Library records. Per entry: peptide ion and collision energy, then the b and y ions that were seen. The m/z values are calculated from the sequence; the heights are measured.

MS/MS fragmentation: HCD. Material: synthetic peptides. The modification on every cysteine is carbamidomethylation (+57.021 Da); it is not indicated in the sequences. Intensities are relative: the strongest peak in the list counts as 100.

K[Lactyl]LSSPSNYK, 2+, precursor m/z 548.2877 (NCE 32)
147.113	19	y1
256.129	12	y4++
310.176	20	y2
314.207	25	b2
348.172	2	y6++
401.239	23	b3
424.219	7	y3
475.235	1	b8++
488.271	7	b4
511.251	9	y4
608.304	40	y5
672.356	2	b6
695.336	23	y6
782.368	100	y7
895.452	23	y8

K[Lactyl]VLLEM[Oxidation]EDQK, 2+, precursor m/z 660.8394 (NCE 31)
147.113	68	y1
275.171	17	y2
300.192	100	b2
390.198	19	y3
413.276	45	b3
454.705	2	y7++
466.244	13	b7++
511.247	1	y8++
519.241	9	y4
526.360	7	b4
666.276	27	y5
795.319	33	y6
802.438	3	b6
908.403	38	y7
1021.487	74	y8
1046.507	4	b8
1120.555	24	y9

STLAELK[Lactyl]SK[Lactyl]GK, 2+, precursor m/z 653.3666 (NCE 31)
147.113	100	y1
189.087	90	b2
204.134	21	y2
302.171	38	b3
404.250	8	y3
491.282	33	y4
615.335	4	b6
691.398	36	y5
804.483	40	y6
933.525	18	y7
1004.562	59	y8

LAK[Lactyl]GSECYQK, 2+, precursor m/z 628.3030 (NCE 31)
147.113	100	y1
185.128	66	b2
275.171	21	y2
385.245	71	b3
438.235	30	y3
442.266	5	b4
529.298	47	b5
571.761	13	y9++
871.361	41	y7
1109.493	4	b9

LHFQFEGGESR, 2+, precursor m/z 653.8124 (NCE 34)
175.119	25	y1
251.150	69	b2
262.151	16	y2
398.219	20	b3
505.237	15	y5
526.277	3	b4
597.270	24	y10++
634.279	11	y6
673.346	2	b5
781.348	26	y7
909.406	33	y8
1056.474	100	y9
1193.533	2	y10

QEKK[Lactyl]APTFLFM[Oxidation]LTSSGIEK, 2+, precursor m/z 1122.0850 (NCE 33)
147.113	54	y1
258.108	3	b2
276.155	94	y2
386.203	38	b3
389.239	100	y3
586.320	44	b4
705.360	13	b11++
829.429	9	y15++
855.457	10	b7
1002.525	6	b8
1115.609	5	b9

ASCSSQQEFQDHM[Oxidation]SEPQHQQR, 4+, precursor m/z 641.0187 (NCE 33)
159.076	44	b2
175.119	69	y1
284.651	17	y4++
303.178	23	y2
397.207	68	y6++
431.236	43	y3
561.915	22	y13+++
568.295	61	y4
578.762	11	y9++
647.291	33	y10++
690.301	13	y16+++
704.805	18	y11++
719.312	14	y17+++
793.406	100	y6
842.368	41	y13++
906.890	47	y14++
922.449	14	y7
970.919	27	y15++
1009.481	30	y8

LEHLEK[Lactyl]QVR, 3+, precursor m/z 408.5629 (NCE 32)
137.597	1	y2++
175.119	70	y1
190.600	1	b3++
201.627	2	y3++
243.134	13	b2
247.142	1	b4++
274.187	87	y2
301.685	15	y4++
311.663	4	b5++
366.206	2	y5++
380.193	79	b3
402.246	100	y3
411.721	18	b6++
422.748	2	y6++
475.751	1	b7++
491.277	41	y7++
493.277	26	b4
555.799	46	y8++
602.362	49	y4
622.320	28	b5
731.405	38	y5
822.436	10	b6
844.489	53	y6
950.494	3	b7
981.548	1	y7

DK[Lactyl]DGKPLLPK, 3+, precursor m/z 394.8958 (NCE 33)
147.113	34	y1
244.166	100	y2
284.197	18	y5++
316.150	13	b2
357.177	2	b6++
357.250	15	y3
431.177	10	b3
434.269	3	y8++
470.334	7	y4
567.386	33	y5
826.430	3	b7